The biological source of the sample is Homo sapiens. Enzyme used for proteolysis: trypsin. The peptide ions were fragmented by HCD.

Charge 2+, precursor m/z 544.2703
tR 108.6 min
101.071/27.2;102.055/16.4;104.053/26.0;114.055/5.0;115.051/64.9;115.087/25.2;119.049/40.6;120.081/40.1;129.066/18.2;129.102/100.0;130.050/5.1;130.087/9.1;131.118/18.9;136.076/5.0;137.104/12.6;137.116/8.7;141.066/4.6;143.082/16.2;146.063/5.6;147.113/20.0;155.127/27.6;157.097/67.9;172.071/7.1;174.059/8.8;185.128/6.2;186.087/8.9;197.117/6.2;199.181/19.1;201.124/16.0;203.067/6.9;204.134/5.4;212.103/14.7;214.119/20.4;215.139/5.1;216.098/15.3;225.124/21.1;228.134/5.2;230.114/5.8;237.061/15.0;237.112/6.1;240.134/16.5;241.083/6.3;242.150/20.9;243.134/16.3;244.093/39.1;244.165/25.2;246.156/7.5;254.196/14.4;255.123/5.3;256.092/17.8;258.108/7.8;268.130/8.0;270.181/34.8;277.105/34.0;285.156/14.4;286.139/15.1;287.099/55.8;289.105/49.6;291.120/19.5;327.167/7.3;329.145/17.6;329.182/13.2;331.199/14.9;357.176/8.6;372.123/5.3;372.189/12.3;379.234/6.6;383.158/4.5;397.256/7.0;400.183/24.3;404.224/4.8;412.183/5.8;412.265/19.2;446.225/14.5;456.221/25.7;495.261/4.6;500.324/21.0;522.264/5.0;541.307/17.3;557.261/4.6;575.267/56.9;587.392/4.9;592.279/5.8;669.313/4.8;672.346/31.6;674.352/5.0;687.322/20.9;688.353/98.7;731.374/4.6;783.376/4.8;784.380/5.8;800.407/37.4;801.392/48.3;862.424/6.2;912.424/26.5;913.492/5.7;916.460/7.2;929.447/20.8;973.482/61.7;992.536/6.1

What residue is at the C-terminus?
K = lysine.

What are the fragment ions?
102.055 -> imm E; 115.051 -> b1; 129.102 -> y1-H2O; 130.087 -> y1-NH3; 147.113 -> y1; 172.071 -> b2; 244.165 -> y2; 286.139 -> GDL internal; 287.099 -> b3; 331.199 -> y3; 372.189 -> a4; 400.183 -> b4; 446.225 -> y4; 495.261 -> b5-H2O; 557.261 -> y5-H2O; 575.267 -> y5; 688.353 -> y6; 916.460 -> y8; 973.482 -> y9

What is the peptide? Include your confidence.
(+43.01)-AGDLLEDSPK
Confidence: very likely

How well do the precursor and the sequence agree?
The m/z should be 544.2669 in theory, so the error is +6.2 ppm.

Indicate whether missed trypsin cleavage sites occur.
No, none.